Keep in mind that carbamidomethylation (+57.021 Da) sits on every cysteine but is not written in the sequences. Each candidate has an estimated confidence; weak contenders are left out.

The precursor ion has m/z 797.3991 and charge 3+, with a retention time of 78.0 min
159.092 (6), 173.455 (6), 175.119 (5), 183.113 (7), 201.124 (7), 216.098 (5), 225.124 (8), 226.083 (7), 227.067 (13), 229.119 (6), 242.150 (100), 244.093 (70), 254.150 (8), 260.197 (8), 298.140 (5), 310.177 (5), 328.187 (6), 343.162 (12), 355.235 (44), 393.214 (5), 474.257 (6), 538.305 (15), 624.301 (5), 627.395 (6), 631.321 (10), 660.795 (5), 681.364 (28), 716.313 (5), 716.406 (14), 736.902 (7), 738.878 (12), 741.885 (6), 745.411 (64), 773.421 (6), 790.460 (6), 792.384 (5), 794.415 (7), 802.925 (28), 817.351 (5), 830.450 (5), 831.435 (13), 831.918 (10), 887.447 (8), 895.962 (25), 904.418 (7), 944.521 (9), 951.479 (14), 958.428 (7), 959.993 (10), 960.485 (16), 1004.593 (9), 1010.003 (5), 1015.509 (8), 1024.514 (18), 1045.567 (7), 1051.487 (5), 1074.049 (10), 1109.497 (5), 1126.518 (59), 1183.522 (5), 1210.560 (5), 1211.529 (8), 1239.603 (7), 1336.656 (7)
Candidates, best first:
  DQVEQWN[+0.9840]SVLDREYPNLRK [99%]
Modifications: deamidation on N7
Calculated mass: 2389.1662 Da
Precursor mass error: +3.9 ppm
Explained intensity: 43%
Cleavages seen: 9 of 18
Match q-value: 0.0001
Protein's organism: Fusobacterium nucleatum
Residues whose order the peaks leave open: D1-Q2, S8-D11, R12-E13, P15-K19
Fragment matches:
159.092: Imm-W
201.124: int VE-CO
216.098: a2+
226.083: b2-H2O+
227.067: b2-NH3+
229.119: int VE
244.093: b2+
328.187: int VLD
343.162: b3+
538.305: y8++
627.395: y5+
736.902: y12-NH3++
745.411: y12++
790.460: y6+
794.415: y13-NH3++
802.925: y13++
887.447: y14-NH3++
895.962: y14++
951.479: y15-NH3++
959.993: y15++
1015.509: y16-H2O++
1024.514: y16++
1074.049: y17++
1183.522: b10-NH3+

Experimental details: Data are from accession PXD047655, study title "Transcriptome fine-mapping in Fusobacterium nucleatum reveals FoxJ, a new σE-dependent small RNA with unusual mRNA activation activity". Sample origin: Fusobacterium nucleatum subsp. nucleatum ATCC 23726. Digestion of the proteins employed trypsin. Instrument and fragmentation method: Orbitrap Fusion, HCD.